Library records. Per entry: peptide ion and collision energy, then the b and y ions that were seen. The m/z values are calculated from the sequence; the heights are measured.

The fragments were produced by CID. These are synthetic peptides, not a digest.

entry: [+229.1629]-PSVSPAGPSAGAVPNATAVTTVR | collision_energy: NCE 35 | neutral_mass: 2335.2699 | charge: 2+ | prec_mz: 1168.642
m/z  intensidad  asignación
414.255  13.00  b2
476.283  3.00  y4
513.323  23.00  b3
575.351  2.00  y5
600.355  40.99  b4
646.388  4.00  y6
697.408  2.00  b5
747.436  4.00  y7
768.445  18.01  b6
818.473  4.00  y8
825.467  20.00  b7
868.968  3.00  y19++
912.484  1.00  y20++
922.520  1.00  b8
932.516  2.00  y9
1009.552  9.00  b9
1029.569  100.00  y10
1080.589  13.00  b10
1128.637  14.00  y11
1137.610  9.00  b11
1199.674  7.00  y12
1208.647  31.01  b12
1256.696  29.00  y13
1307.716  66.02  b13
1327.733  11.00  y14
1414.765  4.00  y15
1511.818  30.00  y16
1518.811  3.00  b15
1568.839  29.00  y17
1589.849  3.00  b16
1639.876  8.00  y18
1690.896  2.00  b17
1736.929  70.02  y19
1761.933  2.00  b18
1823.961  37.99  y20
1861.002  4.00  b19
1923.029  5.00  y21
1962.049  1.00  b20

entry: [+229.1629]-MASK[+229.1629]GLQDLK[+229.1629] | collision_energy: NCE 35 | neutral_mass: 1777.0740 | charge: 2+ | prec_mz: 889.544
m/z  intensidad  asignación
361.211  6.00  b1
376.276  16.00  y1
432.248  4.00  b2
489.360  85.01  y2
519.280  3.00  b3
587.855  3.00  b7++
604.387  9.00  y3
630.408  5.00  y7++
645.368  28.00  b8++
673.924  7.00  y8++
701.910  4.00  b9++
709.443  15.00  y9++
732.445  8.00  y4
845.529  9.00  y5
876.538  11.00  b4
902.551  14.00  y6
933.559  4.00  b5
1046.643  10.00  b6
1174.702  12.00  b7
1259.809  4.00  y7
1289.729  100.00  b8
1346.841  9.00  y8
1402.813  9.00  b9
1417.878  8.00  y9

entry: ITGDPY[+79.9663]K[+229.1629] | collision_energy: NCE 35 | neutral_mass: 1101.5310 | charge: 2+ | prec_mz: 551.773
m/z  intensidad  asignación
215.139  9.68  b2
376.276  9.68  y1
387.187  45.16  b4
416.196  12.90  y4++
444.707  22.58  y5++
495.231  22.58  y6++
619.305  6.45  y2
716.358  100.00  y3
831.385  9.68  y4
888.407  12.90  y5

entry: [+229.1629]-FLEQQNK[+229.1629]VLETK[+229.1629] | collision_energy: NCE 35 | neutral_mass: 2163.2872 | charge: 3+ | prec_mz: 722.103
m/z  intensidad  asignación
360.229  1.00  y4++
376.276  29.00  y1
377.239  36.01  b1
477.323  79.00  y2
490.323  24.00  b2
588.392  25.00  y6++
606.366  43.99  y3
619.365  50.00  b3
645.413  28.00  y7++
673.895  100.00  b7++
709.443  48.00  y8++
723.429  10.00  b8++
747.424  13.00  b4
773.472  35.01  y9++
779.971  47.00  b9++
818.518  29.00  y5
837.993  25.00  y10++
844.493  46.00  b10++
875.482  14.00  b5
895.017  83.01  b11++
989.525  12.00  b6
1175.776  3.00  y6
1289.819  4.00  y7
1346.783  2.00  b7
1417.878  1.00  y8
1445.852  2.00  b8
1558.936  3.00  b9

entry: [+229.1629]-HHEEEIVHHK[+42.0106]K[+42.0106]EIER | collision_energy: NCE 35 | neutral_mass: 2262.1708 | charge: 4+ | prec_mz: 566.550
m/z  intensidad  asignación
175.119  5.00  y1
209.126  1.00  y3++
252.648  11.00  b2++
304.162  3.00  y2
317.169  25.00  b3++
335.505  2.00  b6+++
358.701  2.00  y5++
367.229  34.01  b1
368.528  6.00  b7+++
381.690  20.00  b4++
387.544  2.00  y8+++
414.214  2.00  b8+++
417.246  6.00  y3
420.567  2.00  y9+++
443.753  14.00  y6++
446.212  25.00  b5++
458.261  4.00  y10+++
459.900  6.00  b9+++
501.276  5.00  y11+++
502.754  18.01  b6++
504.288  23.00  b2
512.283  58.01  y7++
516.602  12.00  b10+++
546.288  100.00  y4
552.288  18.99  b7++
573.304  3.00  b11+++
580.812  34.01  y8++
587.304  9.00  y13+++
616.318  18.01  b12+++
620.817  15.00  b8++
630.346  15.00  y9++
633.331  56.98  b3
654.013  9.00  b13+++
686.888  21.00  y10++
689.347  11.00  b9++
697.027  12.00  b14+++
716.394  24.00  y5
751.410  24.00  y11++
762.373  7.00  b4
774.399  4.00  b10++
815.931  56.01  y12++
880.452  24.00  y13++
886.499  16.00  y6
891.416  3.00  b5
923.974  3.00  b12++
948.982  2.00  y14++
1004.500  3.00  b6
1023.558  7.00  y7
1103.568  11.00  b7
1160.617  2.00  y8

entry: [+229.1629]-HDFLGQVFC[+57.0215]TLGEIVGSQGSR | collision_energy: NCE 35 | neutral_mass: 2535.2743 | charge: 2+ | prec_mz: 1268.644
m/z  intensidad  asignación
367.229  3.78  b1
447.231  5.66  y4
482.256  88.67  b2
534.263  7.55  y5
551.796  1.89  y11++
591.284  33.96  y6
602.320  5.66  y12++
629.324  37.74  b3
682.335  3.78  y13++
690.353  26.42  y7
717.856  9.44  b10++
742.409  52.83  b4
755.870  3.78  y14++
774.398  5.66  b11++
799.430  30.20  b5
802.908  5.66  b12++
803.437  41.50  y8
805.404  5.66  y15++
867.430  13.21  b13++
869.433  9.44  y16++
897.944  7.55  y17++
923.972  11.32  b14++
927.489  71.68  b6
932.480  16.98  y9
954.486  7.55  y18++
973.506  7.55  b15++
989.501  67.92  y10
1002.017  3.78  b16++
1026.557  83.01  b7
1028.020  100.00  y19++
1045.533  9.44  b17++
1085.533  9.44  y20++
1102.585  28.30  y11
1109.562  13.21  b18++
1138.073  11.32  b19++
1173.625  50.93  b8
1181.589  24.52  b20++
1203.633  56.59  y12
1333.656  16.98  b9
1363.663  43.41  y13
1434.704  15.10  b10
1510.732  73.58  y14
1547.788  20.75  b11
1604.809  16.98  b12
1609.800  28.30  y15
1733.852  30.20  b13
1737.859  15.10  y16
1794.880  73.58  y17
1846.936  20.75  b14
1907.964  20.75  y18
1946.004  22.64  b15

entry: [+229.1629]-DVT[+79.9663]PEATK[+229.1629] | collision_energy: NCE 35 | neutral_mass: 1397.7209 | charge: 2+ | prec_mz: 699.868
m/z  intensidad  asignación
345.197  6.00  b1
376.276  4.00  y1
444.266  4.00  b2
477.323  5.00  y2
478.239  1.00  y6++
527.773  100.00  y7++
548.361  8.00  y3
625.280  5.00  b3
677.403  3.00  y4
774.456  93.02  y5
851.375  3.00  b5
922.412  2.00  b6
1054.538  2.00  y7